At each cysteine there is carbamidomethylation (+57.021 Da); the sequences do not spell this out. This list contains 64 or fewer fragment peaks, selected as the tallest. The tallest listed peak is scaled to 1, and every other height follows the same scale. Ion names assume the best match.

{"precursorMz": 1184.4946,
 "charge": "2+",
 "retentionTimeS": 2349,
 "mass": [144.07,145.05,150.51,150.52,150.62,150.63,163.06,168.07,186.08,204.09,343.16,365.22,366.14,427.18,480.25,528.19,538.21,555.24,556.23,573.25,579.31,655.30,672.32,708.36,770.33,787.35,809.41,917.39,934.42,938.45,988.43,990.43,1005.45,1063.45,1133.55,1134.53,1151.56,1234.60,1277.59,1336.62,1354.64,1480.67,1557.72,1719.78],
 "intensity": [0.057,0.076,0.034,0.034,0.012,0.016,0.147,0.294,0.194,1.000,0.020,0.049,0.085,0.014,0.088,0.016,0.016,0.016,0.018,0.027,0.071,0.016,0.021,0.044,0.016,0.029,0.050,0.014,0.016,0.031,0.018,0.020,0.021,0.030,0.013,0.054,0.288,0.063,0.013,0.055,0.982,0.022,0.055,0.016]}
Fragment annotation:
365.22 y3+ +FAK
480.25 y4+ +D
579.31 y5+ +V
708.36 y6+ +E
809.41 y7+ +T
938.45 y8+ +E
343.16 b3+ +VNE
573.25 b5+ +TE
672.32 b6+ +V
787.35 b7+ +D
934.42 b8+ +F
1005.45 b9+ +A
427.18 b4-NH3+
555.24 b5-H2O+
556.23 b5-NH3+
655.30 b6-NH3+
770.33 b7-NH3+
917.39 b8-NH3+
988.43 b9-NH3+
144.07 HexNAc fragment
168.07 HexNAc-2H2O
186.08 HexNAc-H2O
204.09 HexNAc
366.14 HexHexNAc
528.19 Hex2HexNAc
1151.56 Y0+
1354.64 Y1+
1557.72 Y2+
1719.78 Y3+
Ranked matches:
* VN(HexNAc2Hex5)ETEVDFAK, strong, 90%
Modified residues: an N-glycan of composition HexNAc2Hex5 on N2 | Theoretical neutral mass: 2366.9735 Da | Cleavages seen: 8 of 9 | Protein's organism: Equus caballus

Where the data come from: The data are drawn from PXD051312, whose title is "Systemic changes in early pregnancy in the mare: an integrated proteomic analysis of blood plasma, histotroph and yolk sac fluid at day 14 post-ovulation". Material from Equus caballus was analysed. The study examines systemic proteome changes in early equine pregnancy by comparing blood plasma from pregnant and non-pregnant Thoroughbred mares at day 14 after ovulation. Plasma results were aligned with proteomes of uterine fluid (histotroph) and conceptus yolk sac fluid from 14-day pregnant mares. Digestion enzyme: trypsin. The fragments were produced by HCD.